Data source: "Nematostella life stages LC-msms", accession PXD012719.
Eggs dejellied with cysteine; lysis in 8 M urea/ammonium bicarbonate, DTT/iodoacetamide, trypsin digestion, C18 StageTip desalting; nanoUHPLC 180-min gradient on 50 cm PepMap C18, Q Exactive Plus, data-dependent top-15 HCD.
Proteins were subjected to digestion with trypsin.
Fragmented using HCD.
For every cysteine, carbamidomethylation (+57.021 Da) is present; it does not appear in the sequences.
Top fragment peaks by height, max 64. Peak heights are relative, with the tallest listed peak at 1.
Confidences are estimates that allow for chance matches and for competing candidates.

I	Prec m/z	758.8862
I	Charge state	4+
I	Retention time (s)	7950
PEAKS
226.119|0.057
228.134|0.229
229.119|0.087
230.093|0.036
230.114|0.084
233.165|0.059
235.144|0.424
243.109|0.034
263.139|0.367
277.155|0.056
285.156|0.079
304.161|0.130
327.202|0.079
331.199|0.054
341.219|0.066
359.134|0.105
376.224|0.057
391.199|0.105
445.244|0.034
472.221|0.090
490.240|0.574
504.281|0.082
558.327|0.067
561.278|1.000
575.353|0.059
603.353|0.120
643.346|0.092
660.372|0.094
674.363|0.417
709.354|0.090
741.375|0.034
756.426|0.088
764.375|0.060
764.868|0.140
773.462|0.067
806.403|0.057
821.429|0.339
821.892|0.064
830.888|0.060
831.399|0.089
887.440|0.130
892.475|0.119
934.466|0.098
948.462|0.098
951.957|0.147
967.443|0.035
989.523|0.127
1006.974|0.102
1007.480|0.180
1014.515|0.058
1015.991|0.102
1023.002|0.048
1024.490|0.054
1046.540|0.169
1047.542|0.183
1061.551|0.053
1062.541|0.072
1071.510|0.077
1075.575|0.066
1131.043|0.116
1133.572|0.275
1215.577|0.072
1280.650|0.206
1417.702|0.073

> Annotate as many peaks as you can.
y2 = 304.161 | y3 = 490.240 | y4 = 561.278 | y5 = 674.363 | y6 = 821.429 | y7 = 892.475 | y8 = 989.523 | y9 = 1046.540 | y10 = 1133.572 | y11 = 1280.650 | y12 = 1417.702 | y12++ = 709.354 | y14++ = 830.888 | y15++ = 887.440 | y16++ = 951.957 | y17++ = 1015.991 | b2 = 263.139 | b3 = 376.224 | b5 = 603.353 | b6 = 660.372 | b7 = 773.462 | y13-H2O++ = 764.375 | y13-NH3++ = 764.868 | y14-H2O++ = 821.892 | y17-H2O++ = 1006.974 | y17-NH3++ = 1007.480 | y18-NH3++ = 1071.510 | b6-NH3 = 643.346 | b7-NH3 = 756.426 | a2 = 235.144 | a5 = 575.353 | int GPA = 226.119 | int LN = 228.134 | int LD = 229.119 | int TQ = 230.114 | int YL = 277.155 | int NLG = 285.156 | int LNL = 341.219 | int YLN = 391.199 | int YLNL = 504.281 | y9 M+1 = 1047.542

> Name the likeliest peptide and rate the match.
1. VYLNLGLTQQELDQHFSGPAFLAWER [0.99]